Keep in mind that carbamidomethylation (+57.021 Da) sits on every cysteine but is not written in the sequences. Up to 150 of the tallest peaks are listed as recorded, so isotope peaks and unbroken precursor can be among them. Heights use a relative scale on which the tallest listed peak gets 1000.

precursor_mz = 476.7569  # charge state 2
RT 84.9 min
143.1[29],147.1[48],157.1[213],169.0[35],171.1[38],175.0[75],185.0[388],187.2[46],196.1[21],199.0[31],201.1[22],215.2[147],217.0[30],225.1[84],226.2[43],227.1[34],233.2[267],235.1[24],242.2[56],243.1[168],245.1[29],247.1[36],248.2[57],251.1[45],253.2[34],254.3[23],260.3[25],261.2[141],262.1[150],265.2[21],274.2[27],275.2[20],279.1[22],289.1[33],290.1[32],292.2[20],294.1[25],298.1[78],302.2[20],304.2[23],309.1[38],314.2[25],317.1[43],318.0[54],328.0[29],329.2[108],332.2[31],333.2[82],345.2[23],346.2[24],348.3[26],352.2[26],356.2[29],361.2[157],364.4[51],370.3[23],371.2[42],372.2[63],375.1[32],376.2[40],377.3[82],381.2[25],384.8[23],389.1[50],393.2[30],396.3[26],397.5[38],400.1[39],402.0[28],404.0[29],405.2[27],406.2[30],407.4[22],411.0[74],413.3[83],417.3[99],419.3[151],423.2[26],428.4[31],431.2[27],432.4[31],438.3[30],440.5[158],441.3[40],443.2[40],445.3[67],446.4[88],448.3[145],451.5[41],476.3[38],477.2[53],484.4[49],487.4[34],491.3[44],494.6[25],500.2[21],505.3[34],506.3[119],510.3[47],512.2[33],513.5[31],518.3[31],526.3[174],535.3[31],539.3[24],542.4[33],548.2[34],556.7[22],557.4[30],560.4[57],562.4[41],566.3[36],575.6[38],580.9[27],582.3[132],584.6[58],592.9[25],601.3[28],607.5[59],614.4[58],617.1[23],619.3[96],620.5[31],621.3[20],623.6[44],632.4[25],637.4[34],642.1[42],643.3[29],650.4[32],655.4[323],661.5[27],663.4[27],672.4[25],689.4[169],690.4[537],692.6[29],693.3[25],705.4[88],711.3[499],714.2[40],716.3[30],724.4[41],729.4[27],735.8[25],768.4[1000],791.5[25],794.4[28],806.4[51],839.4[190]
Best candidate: LALEDYTK
Certainty: 0.99
Competing matches: none
PTMs: none
Theoretical neutral mass: 951.4913 Da
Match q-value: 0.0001
Labelled peaks: 147.1 = y(1); 248.2 = y(2); 526.3 = y(4); 655.4 = y(5); 768.4 = y(6); 839.4 = y(7); 185.0 = b(2); 705.4 = b(6); 806.4 = b(7); 157.1 = a(2)

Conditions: The sample material stems from Leishmania donovani. Experimental condition: strain: HU3; material: promastigote cells; time: mid-logarithmic growth phase; medium: RPMI with 10% fetal bovine serum and hemin. Digestion: trypsin. Data acquired on LTQ Orbitrap Velos. Expect fragment mass errors of up to 0.5 m/z.